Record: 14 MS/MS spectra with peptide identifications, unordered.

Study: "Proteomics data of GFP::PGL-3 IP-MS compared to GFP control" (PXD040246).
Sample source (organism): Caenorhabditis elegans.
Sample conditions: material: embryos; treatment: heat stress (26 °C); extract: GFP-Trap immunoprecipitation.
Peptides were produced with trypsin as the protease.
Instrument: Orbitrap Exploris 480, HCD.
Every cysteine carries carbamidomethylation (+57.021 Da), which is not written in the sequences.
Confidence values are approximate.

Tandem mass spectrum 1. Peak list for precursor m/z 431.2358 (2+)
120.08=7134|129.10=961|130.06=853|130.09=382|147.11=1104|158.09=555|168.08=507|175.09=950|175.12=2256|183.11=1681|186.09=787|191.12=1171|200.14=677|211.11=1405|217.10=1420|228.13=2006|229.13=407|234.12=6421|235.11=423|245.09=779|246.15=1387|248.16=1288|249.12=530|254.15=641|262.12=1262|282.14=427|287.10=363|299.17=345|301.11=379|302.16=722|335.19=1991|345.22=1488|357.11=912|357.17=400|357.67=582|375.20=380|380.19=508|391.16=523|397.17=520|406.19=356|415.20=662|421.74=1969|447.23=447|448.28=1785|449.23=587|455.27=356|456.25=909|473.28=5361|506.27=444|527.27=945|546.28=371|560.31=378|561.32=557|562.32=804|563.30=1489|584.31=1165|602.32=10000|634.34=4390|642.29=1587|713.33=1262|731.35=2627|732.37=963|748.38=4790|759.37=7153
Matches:
#1 LNADLSTK [very strong]
Modified residues: none; Share of listed intensity explained: 25%; Backbone bonds with an ion: 6 of 7; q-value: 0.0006; Order not shown by the fragments: D4-L5
Marked peaks: 147.11 -> y(1); 248.16 -> y(2); 335.19 -> y(3); 563.30 -> y(5); 634.34 -> y(6); 748.38 -> y(7); 228.13 -> b(2); 299.17 -> b(3); 129.10 -> y(1)-H2O; 130.09 -> y(1)-NH3; 731.35 -> y(7)-NH3; 211.11 -> b(2)-NH3; 282.14 -> b(3)-NH3; 397.17 -> b(4)-NH3; 200.14 -> a(2); 301.11 -> int(NAD)

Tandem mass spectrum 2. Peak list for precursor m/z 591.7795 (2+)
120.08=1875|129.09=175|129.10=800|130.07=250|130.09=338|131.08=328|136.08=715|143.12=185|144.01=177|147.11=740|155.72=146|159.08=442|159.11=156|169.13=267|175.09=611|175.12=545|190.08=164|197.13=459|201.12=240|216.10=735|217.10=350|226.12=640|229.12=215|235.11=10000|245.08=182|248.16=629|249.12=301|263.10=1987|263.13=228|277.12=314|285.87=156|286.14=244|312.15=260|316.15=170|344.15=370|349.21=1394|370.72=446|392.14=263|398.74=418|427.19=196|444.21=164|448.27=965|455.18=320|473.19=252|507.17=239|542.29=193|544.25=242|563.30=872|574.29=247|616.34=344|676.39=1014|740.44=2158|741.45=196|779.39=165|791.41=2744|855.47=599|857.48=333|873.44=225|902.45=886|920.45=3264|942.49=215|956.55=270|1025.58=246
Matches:
#1 DFEDLDVTTK [very strong]
Modified residues: none; Share of listed intensity explained: 67%; Backbone bonds with an ion: 8 of 9; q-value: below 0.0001; Order not shown by the fragments: D1-F2
Marked peaks: 147.11 -> y(1); 248.16 -> y(2); 349.21 -> y(3); 448.27 -> y(4); 563.30 -> y(5); 676.39 -> y(6); 791.41 -> y(7); 920.45 -> y(8); 263.10 -> b(2); 392.14 -> b(3); 507.17 -> b(4); 129.10 -> y(1)-H2O; 130.09 -> y(1)-NH3; 902.45 -> y(8)-H2O; 235.11 -> a(2); 201.12 -> int(VT); 229.12 -> int(DL); 245.08 -> int(ED); 249.12 -> int(FE-CO); 277.12 -> int(FE); 316.15 -> int(DVT); 344.15 -> int(DLD); 120.08 -> immonium F

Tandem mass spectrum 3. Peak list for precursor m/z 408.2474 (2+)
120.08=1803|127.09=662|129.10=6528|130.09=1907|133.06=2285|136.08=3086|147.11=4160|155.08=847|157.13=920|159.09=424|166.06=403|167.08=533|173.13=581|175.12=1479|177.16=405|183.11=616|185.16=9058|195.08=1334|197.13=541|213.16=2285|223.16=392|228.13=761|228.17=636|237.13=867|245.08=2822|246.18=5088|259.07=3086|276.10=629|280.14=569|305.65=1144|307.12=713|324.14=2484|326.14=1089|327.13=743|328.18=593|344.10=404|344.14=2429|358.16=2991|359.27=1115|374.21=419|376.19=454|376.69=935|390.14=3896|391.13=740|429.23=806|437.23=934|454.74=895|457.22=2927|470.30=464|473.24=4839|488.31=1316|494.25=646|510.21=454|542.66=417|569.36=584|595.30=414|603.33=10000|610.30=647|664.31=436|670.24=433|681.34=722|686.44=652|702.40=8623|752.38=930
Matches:
#1 IVDEIVK [strong]
#2 IVDELVK [very weak]
I/L variants: identical fragment masses.
Modified residues: none; Share of listed intensity explained: 57%; Backbone bonds with an ion: 6 of 6; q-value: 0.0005; Order not shown by the fragments: none
Marked peaks, taking the likeliest candidate: 147.11 -> y(1); 246.18 -> y(2); 359.27 -> y(3); 488.31 -> y(4); 603.33 -> y(5); 702.40 -> y(6); 213.16 -> b(2); 328.18 -> b(3); 457.22 -> b(4); 129.10 -> y(1)-H2O; 130.09 -> y(1)-NH3; 228.17 -> y(2)-H2O; 470.30 -> y(4)-H2O; 185.16 -> a(2); 429.23 -> a(4); 245.08 -> int(DE); 344.14 -> int(VDE); 358.16 -> int(DEI)

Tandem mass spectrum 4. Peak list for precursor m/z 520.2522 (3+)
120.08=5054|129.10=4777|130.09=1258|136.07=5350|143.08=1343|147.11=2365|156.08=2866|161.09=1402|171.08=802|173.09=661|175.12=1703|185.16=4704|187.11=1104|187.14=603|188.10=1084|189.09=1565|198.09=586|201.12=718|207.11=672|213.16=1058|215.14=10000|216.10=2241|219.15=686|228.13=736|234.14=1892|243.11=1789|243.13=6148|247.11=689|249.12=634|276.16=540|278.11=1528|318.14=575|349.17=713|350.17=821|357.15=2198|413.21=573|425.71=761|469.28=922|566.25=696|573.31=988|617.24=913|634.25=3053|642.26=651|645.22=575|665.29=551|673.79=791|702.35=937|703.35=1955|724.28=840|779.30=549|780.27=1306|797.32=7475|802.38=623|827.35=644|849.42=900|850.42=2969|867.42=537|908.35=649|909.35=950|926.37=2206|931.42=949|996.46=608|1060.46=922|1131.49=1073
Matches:
#1 VLNTAEEEM[+15.9949]LHEK [very strong]
Modified residues: oxidation on M9; Share of listed intensity explained: 21%; Backbone bonds with an ion: 8 of 12; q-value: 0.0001; Order not shown by the fragments: V1-L2, N3-T4, E8-L10
Marked peaks: 147.11 -> y(1); 276.16 -> y(2); 413.21 -> y(3); 207.11 -> y(3)^2+; 802.38 -> y(6); 931.42 -> y(7); 1060.46 -> y(8); 1131.49 -> y(9); 566.25 -> y(9)^2+; 673.79 -> y(11)^2+; 213.16 -> b(2); 129.10 -> y(1)-H2O; 130.09 -> y(1)-NH3; 867.42 -> y(7)-CH4SO; 996.46 -> y(8)-CH4SO; 665.29 -> y(11)-NH3^2+; 185.16 -> a(2)

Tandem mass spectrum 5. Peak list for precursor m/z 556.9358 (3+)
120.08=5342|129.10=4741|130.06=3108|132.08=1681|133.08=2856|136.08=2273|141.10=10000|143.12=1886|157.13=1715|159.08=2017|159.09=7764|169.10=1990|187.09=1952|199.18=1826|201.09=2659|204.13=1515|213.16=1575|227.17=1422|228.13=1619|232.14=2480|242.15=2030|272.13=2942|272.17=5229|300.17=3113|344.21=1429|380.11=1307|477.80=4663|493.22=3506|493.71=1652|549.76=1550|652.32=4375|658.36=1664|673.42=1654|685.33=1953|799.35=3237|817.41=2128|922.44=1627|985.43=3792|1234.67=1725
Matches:
#1 LWAEAIWM[+15.9949]EGPHGR [strong]
Modified residues: oxidation on M8; Share of listed intensity explained: 36%; Backbone bonds with an ion: 6 of 13; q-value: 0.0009; Order not shown by the fragments: L1-W2, A3-A5, E9-H12, G13-R14
Marked peaks: 232.14 -> y(2); 652.32 -> y(6); 799.35 -> y(7); 985.43 -> y(8); 493.22 -> y(8)^2+; 549.76 -> y(9)^2+; 685.33 -> y(12)^2+; 300.17 -> b(2); 272.17 -> a(2); 272.13 -> int(AEA); 159.09 -> immonium W

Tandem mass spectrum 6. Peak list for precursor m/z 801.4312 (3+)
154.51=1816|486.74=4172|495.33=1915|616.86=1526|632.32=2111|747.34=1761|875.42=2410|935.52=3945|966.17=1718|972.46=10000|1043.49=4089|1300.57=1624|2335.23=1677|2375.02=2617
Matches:
#1 LGKPVPEDVPTIIAPGADGPTETK [strong]
Modified residues: none; Share of listed intensity explained: 73%; Backbone bonds with an ion: 7 of 23; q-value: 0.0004; Order not shown by the fragments: L1-V5, P6-V9, P10-I13, G16-A17, G19-K24
Marked peaks: 632.32 -> y(6); 747.34 -> y(7); 875.42 -> y(9); 972.46 -> y(10); 486.74 -> y(10)^2+; 1043.49 -> y(11); 495.33 -> b(5); 935.52 -> b(9)

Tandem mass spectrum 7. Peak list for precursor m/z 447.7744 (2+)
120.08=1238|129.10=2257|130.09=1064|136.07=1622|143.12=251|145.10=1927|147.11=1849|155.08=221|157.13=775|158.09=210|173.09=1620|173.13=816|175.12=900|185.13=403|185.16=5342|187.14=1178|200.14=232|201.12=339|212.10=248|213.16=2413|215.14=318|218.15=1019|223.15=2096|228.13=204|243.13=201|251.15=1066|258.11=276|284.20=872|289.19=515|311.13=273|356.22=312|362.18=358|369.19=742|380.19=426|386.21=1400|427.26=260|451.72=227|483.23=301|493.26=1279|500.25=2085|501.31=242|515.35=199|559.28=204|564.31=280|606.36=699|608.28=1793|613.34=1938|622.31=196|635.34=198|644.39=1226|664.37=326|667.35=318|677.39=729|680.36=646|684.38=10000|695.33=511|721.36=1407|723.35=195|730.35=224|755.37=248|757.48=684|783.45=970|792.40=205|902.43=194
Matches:
#1 HIEILAAK [very strong]
Modified residues: none; Share of listed intensity explained: 24%; Backbone bonds with an ion: 6 of 7; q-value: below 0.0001; Order not shown by the fragments: none
Marked peaks: 147.11 -> y(1); 218.15 -> y(2); 289.19 -> y(3); 515.35 -> y(5); 644.39 -> y(6); 757.48 -> y(7); 251.15 -> b(2); 380.19 -> b(3); 606.36 -> b(5); 677.39 -> b(6); 129.10 -> y(1)-H2O; 130.09 -> y(1)-NH3; 200.14 -> y(2)-H2O; 201.12 -> y(2)-NH3; 362.18 -> b(3)-H2O; 223.15 -> a(2)

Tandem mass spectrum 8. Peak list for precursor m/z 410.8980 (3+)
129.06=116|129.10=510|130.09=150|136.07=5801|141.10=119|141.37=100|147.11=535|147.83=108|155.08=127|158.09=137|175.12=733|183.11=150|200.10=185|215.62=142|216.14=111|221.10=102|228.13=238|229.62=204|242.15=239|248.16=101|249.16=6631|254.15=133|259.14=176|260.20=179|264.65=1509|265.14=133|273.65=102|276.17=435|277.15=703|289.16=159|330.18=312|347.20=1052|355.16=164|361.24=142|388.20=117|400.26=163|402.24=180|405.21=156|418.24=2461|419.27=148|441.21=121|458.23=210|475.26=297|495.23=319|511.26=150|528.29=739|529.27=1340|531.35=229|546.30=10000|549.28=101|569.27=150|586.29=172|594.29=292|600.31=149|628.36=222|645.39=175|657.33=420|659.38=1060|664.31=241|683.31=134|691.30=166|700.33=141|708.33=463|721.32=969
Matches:
#1 KSNQQNLGTIK [strong]
Modified residues: none; Share of listed intensity explained: 9%; Backbone bonds with an ion: 8 of 10; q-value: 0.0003; Order not shown by the fragments: K1-S2, L7-G8
Marked peaks: 147.11 -> y(1); 260.20 -> y(2); 361.24 -> y(3); 531.35 -> y(5); 645.39 -> y(6); 216.14 -> b(2); 330.18 -> b(3); 458.23 -> b(4); 229.62 -> b(4)^2+; 586.29 -> b(5); 700.33 -> b(6); 129.10 -> y(1)-H2O; 130.09 -> y(1)-NH3; 400.26 -> y(4)-H2O; 628.36 -> y(6)-NH3; 441.21 -> b(4)-NH3; 221.10 -> b(4)-NH3^2+; 569.27 -> b(5)-NH3; 683.31 -> b(6)-NH3

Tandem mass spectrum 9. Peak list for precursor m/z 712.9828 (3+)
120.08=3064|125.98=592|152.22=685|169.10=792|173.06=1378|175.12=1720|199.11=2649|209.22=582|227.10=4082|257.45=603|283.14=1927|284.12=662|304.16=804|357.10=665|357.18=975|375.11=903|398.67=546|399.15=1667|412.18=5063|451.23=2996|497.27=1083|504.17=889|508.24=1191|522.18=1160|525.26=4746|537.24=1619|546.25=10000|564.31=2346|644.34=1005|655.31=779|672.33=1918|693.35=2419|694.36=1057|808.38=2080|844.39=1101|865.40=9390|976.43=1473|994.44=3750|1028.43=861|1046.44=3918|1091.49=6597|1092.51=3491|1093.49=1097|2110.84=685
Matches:
#1 PANELFGDSDPEGDEIFER [very strong]
Modified residues: none; Share of listed intensity explained: 86%; Backbone bonds with an ion: 14 of 18; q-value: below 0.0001; Order not shown by the fragments: P1-A2, G7-D10
Marked peaks: 175.12 -> y(1); 304.16 -> y(2); 451.23 -> y(3); 564.31 -> y(4); 693.35 -> y(5); 808.38 -> y(6); 865.40 -> y(7); 994.44 -> y(8); 1091.49 -> y(9); 546.25 -> y(9)^2+; 169.10 -> b(2); 283.14 -> b(3); 412.18 -> b(4); 525.26 -> b(5); 672.33 -> b(6); 1046.44 -> b(10); 976.43 -> y(8)-H2O; 537.24 -> y(9)-H2O^2+; 508.24 -> b(5)-NH3; 655.31 -> b(6)-NH3; 1028.43 -> b(10)-H2O; 497.27 -> a(5); 644.34 -> a(6); 173.06 -> int(GD); 199.11 -> int(PE-CO); 227.10 -> int(PE); 284.12 -> int(PEG); 357.18 -> int(NEL); 375.11 -> int(GDSD); 399.15 -> int(DPEG); 120.08 -> immonium F

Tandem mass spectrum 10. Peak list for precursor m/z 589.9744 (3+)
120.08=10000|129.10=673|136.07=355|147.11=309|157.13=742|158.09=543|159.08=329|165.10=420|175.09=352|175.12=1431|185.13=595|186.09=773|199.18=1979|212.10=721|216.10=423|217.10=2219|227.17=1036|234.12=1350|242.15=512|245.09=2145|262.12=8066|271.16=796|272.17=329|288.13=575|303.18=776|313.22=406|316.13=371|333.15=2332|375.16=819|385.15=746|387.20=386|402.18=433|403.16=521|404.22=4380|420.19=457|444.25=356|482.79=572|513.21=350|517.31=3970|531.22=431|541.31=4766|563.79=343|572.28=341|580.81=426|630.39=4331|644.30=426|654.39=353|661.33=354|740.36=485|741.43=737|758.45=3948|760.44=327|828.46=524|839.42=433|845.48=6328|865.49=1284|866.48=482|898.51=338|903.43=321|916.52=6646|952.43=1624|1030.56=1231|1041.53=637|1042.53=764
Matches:
#1 LAGVDVSNM[+15.9949]PNIPTAPR [strong]
Modified residues: oxidation on M9; Share of listed intensity explained: 14%; Backbone bonds with an ion: 9 of 16; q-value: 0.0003; Order not shown by the fragments: L1-A2, V4-S7, N8-M9, P10-N11, T14-A15
Marked peaks: 175.12 -> y(1); 272.17 -> y(2); 444.25 -> y(4); 541.31 -> y(5); 271.16 -> y(5)^2+; 654.39 -> y(6); 865.49 -> y(8); 563.79 -> y(10)^2+; 185.13 -> b(2); 242.15 -> b(3); 903.43 -> b(9); 158.09 -> y(1)-NH3; 839.42 -> b(9)-CH4SO; 157.13 -> a(2)

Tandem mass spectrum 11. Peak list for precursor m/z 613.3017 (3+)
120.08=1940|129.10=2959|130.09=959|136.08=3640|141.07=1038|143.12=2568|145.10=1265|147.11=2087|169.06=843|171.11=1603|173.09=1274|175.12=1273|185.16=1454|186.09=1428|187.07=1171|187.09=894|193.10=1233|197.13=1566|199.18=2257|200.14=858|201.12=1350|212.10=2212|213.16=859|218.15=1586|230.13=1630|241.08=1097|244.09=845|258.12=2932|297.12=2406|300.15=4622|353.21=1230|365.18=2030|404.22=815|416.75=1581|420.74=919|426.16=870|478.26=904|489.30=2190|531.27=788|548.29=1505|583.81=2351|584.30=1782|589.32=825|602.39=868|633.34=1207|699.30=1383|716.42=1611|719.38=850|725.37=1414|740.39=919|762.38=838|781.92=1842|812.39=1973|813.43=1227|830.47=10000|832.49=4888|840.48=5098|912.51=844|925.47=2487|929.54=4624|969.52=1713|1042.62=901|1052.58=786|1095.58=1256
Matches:
#1 EGQEEVAGILLDHNADK [strong]
Modified residues: none; Share of listed intensity explained: 21%; Backbone bonds with an ion: 9 of 16; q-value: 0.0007; Order not shown by the fragments: E1-G2, G8-I9, D12-D16
Marked peaks: 147.11 -> y(1); 699.30 -> y(6); 812.39 -> y(7); 925.47 -> y(8); 1095.58 -> y(10); 548.29 -> y(10)^2+; 583.81 -> y(11)^2+; 633.34 -> y(12)^2+; 762.38 -> y(14)^2+; 187.07 -> b(2); 129.10 -> y(1)-H2O; 130.09 -> y(1)-NH3; 169.06 -> b(2)-H2O; 297.12 -> b(3)-H2O; 426.16 -> b(4)-H2O

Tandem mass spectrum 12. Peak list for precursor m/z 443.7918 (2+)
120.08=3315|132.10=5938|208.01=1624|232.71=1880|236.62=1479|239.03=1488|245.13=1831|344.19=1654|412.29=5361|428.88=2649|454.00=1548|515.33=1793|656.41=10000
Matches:
#1 KAIVPFVL [strong]
Modified residues: none; Share of listed intensity explained: 69%; Backbone bonds with an ion: 3 of 7; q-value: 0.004; Order not shown by the fragments: K1-V4, P5-F6
Marked peaks: 132.10 -> y(1); 412.29 -> b(4); 656.41 -> b(6); 245.13 -> int(PF); 344.19 -> int(VPF); 120.08 -> immonium F

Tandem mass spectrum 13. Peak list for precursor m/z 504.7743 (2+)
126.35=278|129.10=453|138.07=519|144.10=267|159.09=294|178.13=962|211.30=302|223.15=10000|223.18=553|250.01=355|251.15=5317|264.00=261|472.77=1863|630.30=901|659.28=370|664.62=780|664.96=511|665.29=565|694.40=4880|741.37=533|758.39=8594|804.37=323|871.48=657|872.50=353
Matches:
#1 HIPRPNM[+15.9949]K [strong]
Modified residues: oxidation on M7; Share of listed intensity explained: 81%; Backbone bonds with an ion: 2 of 7; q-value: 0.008; Order not shown by the fragments: P3-K8
Marked peaks: 758.39 -> y(6); 871.48 -> y(7); 251.15 -> b(2); 129.10 -> y(1)-H2O; 694.40 -> y(6)-CH4SO; 741.37 -> y(6)-NH3; 223.15 -> a(2); 472.77 -> prec-CH4SO^2+

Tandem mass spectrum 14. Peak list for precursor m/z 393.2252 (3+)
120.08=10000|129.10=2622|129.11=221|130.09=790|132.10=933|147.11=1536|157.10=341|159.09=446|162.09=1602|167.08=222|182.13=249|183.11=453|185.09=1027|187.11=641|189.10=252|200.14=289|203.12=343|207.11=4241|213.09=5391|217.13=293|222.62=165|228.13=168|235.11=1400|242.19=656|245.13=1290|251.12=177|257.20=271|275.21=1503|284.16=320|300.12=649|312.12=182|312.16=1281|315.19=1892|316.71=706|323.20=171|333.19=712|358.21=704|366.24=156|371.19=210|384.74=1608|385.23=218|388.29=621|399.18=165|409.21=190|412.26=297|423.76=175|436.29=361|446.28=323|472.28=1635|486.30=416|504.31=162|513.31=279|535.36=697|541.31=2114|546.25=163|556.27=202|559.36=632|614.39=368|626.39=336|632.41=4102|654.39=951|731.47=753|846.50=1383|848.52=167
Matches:
#1 FSPDVPFIKK [very strong]
Modified residues: none; Share of listed intensity explained: 74%; Backbone bonds with an ion: 8 of 9; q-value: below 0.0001; Order not shown by the fragments: F1-S2
Marked peaks: 147.11 -> y(1); 275.21 -> y(2); 388.29 -> y(3); 535.36 -> y(4); 632.41 -> y(5); 316.71 -> y(5)^2+; 731.47 -> y(6); 366.24 -> y(6)^2+; 846.50 -> y(7); 423.76 -> y(7)^2+; 472.28 -> y(8)^2+; 315.19 -> y(8)^3+; 235.11 -> b(2); 546.25 -> b(5); 129.10 -> y(1)-H2O; 130.09 -> y(1)-NH3; 257.20 -> y(2)-H2O; 207.11 -> a(2); 157.10 -> int(SP-CO); 167.08 -> int(SP-H2O); 185.09 -> int(SP); 213.09 -> int(PD); 217.13 -> int(PF-CO); 242.19 -> int(IK); 245.13 -> int(PF); 300.12 -> int(SPD); 312.16 -> int(PDV); 399.18 -> int(SPDV); 409.21 -> int(PDVP); 486.30 -> int(PFIK); 556.27 -> int(PDVPF); 120.08 -> immonium F